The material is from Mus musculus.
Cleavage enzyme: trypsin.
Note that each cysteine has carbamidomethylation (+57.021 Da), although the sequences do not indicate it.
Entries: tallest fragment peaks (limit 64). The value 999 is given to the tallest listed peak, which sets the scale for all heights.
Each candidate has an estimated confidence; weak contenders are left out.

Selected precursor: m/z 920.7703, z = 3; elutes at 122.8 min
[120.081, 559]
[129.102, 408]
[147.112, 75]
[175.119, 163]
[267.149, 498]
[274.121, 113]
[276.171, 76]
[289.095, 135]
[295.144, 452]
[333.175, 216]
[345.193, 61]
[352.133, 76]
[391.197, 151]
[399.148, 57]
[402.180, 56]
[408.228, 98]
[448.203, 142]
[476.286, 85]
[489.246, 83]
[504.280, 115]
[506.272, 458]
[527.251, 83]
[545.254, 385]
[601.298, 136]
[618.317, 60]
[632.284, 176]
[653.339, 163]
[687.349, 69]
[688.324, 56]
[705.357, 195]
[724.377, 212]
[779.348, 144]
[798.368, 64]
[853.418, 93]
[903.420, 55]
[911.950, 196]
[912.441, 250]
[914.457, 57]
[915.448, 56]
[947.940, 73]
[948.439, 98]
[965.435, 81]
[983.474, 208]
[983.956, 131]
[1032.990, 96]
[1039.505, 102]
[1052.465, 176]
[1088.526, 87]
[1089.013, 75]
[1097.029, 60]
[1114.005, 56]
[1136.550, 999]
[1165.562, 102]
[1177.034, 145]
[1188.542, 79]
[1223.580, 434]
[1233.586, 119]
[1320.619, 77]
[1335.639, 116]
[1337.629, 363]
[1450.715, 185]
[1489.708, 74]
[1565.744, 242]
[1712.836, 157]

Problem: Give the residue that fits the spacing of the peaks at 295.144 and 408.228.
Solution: Spacing 113.084 -> leucine or isoleucine (L/I), residue mass 113.084.

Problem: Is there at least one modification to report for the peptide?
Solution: Yes, this peptide carries deamidation on N21.

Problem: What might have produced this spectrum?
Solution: FFLCQVAGDAKDKDISWFSPN[Deamidated]GEK (99%)

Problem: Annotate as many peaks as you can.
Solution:
imm F: 120.081
y1-H2O: 129.102
y1: 147.112
a2: 267.149
b2: 295.144
y3: 333.175
int. PN[Deamidated]GE: 399.148
int. LCQ: 402.180
b3: 408.228
y4: 448.203
y5-H2O: 527.251
y5: 545.254
y6: 632.284
y7: 779.348
b14++: 798.368
y15-NH3++: 853.418
y17++: 947.940
y17++ 13C: 948.439
y8: 965.435
y18++: 983.474
y19++: 1032.990
y9: 1052.465
y20-NH3++: 1088.526
y20++: 1097.029
y10: 1165.562
y21++: 1177.034
y22++: 1233.586